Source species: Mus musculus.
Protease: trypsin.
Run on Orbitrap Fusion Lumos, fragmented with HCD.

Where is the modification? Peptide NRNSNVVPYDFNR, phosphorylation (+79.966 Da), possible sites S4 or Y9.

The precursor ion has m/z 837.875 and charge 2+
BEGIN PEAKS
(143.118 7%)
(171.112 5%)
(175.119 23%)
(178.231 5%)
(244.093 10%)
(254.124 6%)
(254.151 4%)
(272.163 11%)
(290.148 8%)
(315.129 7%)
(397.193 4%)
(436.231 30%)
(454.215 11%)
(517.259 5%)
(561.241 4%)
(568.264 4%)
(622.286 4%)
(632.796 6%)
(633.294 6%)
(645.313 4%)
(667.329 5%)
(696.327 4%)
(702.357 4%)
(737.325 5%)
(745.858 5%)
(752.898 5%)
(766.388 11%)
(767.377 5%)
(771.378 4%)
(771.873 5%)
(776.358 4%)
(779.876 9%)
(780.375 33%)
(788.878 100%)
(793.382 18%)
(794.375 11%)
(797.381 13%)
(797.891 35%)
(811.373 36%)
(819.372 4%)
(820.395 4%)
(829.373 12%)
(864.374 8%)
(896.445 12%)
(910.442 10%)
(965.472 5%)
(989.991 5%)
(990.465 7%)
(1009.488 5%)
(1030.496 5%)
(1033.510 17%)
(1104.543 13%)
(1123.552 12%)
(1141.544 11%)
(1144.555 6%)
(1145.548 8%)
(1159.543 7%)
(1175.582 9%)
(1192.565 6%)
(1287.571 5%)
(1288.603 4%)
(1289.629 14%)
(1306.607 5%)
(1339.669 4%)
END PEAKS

The observation of y6 at 811.373, y7 at 910.442 and y9 at 1123.552 is consistent with S4 and inconsistent with Y9. NRNS(ph)NVVPYDFNR, with S4 as the site.

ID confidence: 0.99
Peak assignments: 175.119 is y1, 254.124 is b2-NH3, 436.231 is y3, 454.215 is b4-H3PO4, 568.264 is b5-H3PO4, 667.329 is b6-H3PO4, 766.388 is b7-H3PO4, 788.878 is precursor-H3PO4^2+, 811.373 is y6, 864.374 is b7, 910.442 is y7, 1123.552 is y9, 1141.544 is b10-H3PO4, 1192.565 is y10-H3PO4, 1288.603 is b11-H3PO4, 1306.607 is y11-H3PO4
Probable co-eluting peptide: GITINAAHVEYSTAAR (2+), giving 171.112 is b2, 272.163 is b3, 797.381 is y7, 896.445 is y8, 1033.510 is y9, 1104.543 is y10, 1175.582 is y11, 1289.629 is y12